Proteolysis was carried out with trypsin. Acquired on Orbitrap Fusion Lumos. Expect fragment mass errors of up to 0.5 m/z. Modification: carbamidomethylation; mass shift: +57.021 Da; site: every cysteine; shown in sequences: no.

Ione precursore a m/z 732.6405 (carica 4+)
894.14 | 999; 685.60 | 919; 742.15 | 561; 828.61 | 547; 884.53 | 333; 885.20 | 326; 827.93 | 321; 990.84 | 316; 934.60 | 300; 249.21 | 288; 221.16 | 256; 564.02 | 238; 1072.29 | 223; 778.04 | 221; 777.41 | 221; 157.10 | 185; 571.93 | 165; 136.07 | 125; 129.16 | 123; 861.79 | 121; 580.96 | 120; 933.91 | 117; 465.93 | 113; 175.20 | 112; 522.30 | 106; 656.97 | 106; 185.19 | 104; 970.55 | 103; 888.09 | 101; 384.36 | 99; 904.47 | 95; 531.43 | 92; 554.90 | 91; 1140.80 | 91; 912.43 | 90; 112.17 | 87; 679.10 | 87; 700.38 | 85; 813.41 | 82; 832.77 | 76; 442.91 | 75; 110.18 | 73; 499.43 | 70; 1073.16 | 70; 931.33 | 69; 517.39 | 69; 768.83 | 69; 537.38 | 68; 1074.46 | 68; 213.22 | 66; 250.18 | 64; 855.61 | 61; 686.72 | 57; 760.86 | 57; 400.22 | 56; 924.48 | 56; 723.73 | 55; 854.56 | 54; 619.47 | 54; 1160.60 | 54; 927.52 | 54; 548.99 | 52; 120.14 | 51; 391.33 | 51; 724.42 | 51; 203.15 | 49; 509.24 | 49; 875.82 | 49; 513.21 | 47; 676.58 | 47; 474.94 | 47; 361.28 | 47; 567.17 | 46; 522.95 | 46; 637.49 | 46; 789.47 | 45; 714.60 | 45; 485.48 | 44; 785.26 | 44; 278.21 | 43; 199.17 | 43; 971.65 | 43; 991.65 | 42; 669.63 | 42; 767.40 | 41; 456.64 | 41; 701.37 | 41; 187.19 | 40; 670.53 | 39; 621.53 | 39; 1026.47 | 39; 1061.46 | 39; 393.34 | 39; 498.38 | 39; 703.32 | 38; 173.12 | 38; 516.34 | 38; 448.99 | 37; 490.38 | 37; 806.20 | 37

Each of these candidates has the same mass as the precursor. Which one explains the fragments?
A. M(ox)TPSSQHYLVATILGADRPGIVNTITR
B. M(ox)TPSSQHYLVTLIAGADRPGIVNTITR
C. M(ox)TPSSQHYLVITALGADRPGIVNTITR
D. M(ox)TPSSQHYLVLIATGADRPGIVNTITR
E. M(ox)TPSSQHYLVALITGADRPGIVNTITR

C

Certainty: 99%
Identified fragments:
- 110.18: imm. H
- 120.14: a(1)
- 136.07: imm. Y
- 157.10: y(1)-18
- 175.20: y(1)
- 221.16: a(2)
- 249.21: b(2)
- 490.38: y(4)
- 531.43: b(9)(2+)
- 564.02: y(10)(2+)
- 580.96: b(10)(2+)
- 656.97: y(12)(2+)
- 685.60: y(13)(2+)
- 703.32: y(6)
- 742.15: y(14)(2+)
- 767.40: b(7)-18
- 777.41: y(15)(2+)
- 785.26: b(7)
- 827.93: y(16)(2+)
- 861.79: y(24)(3+)
- 884.53: y(17)(2+)
- 894.14: y(25)(3+)
- 931.33: b(8)-17
- 933.91: y(18)(2+)
- 970.55: y(9)
- 971.65: y(9) M+1
- 990.84: y(19)(2+)
- 1061.46: b(9)
- 1072.29: y(20)(2+)
- 1140.80: y(21)(2+)
- 1160.60: b(10)